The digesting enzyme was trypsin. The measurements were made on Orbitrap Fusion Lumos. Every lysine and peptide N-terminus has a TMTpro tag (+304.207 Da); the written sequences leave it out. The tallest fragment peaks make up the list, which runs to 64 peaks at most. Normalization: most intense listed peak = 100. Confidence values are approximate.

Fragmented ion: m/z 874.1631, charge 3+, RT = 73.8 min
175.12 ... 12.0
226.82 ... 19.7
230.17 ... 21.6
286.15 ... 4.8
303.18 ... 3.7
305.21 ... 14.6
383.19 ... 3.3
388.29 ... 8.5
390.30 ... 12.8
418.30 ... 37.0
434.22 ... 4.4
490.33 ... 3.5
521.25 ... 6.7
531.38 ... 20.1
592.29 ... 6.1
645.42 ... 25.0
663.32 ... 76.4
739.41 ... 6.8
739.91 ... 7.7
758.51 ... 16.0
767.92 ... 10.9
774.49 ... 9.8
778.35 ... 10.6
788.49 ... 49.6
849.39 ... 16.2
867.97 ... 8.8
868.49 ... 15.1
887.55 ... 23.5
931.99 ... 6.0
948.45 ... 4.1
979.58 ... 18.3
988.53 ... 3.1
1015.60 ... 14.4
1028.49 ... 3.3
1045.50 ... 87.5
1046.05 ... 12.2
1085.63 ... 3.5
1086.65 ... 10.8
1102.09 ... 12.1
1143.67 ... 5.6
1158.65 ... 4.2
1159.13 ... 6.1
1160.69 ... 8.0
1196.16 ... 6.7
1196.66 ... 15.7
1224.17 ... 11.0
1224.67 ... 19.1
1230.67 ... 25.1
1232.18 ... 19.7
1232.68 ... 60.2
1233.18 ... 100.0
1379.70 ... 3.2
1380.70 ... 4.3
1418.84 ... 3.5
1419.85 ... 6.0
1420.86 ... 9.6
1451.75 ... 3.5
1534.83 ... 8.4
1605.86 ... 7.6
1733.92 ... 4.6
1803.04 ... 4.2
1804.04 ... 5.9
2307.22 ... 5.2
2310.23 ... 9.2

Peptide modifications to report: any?
The answer is no.

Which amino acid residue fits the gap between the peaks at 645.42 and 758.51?
Observed 113.09, residue mass 113.08, matched to leucine or isoleucine (L/I).

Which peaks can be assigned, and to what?
175.12 = y1 +R | 303.18 = y2 +Q | 434.22 = y3 +M | 521.25 = y4 +S | 592.29 = y5 +A | 663.32 = y6 +A | 778.35 = y7 +D | 849.39 = y8 +A | 948.45 = y9 +V | 1045.50 = y10 +P | 739.41 = y11++ +K | 1534.83 = y12 +G | 767.92 = y12++ | 1605.86 = y13 +A | 1733.92 = y14 +Q | 931.99 = y15++ +E | 988.53 = y16++ +L | 1102.09 = y18++ +LN | 418.30 = b1 +L | 531.38 = b2 +L | 645.42 = b3 +N | 758.51 = b4 +L | 887.55 = b5 +E | 1015.60 = b6 +Q | 1086.65 = b7 +A | 1143.67 = b8 +G | 788.49 = b9++ +K | 979.58 = b13++ | 286.15 = y2-NH3 | 1085.63 = b16-NH3++ | 390.30 = a1 | 868.49 = precursor-NH3+++ | 383.19 = internal PVAD | 490.33 = internal GK | 305.21 = whole tag | 739.91 = y11++ iso1

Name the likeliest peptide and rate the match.
1. LLNLEQAGKPVADAASMQR	0.99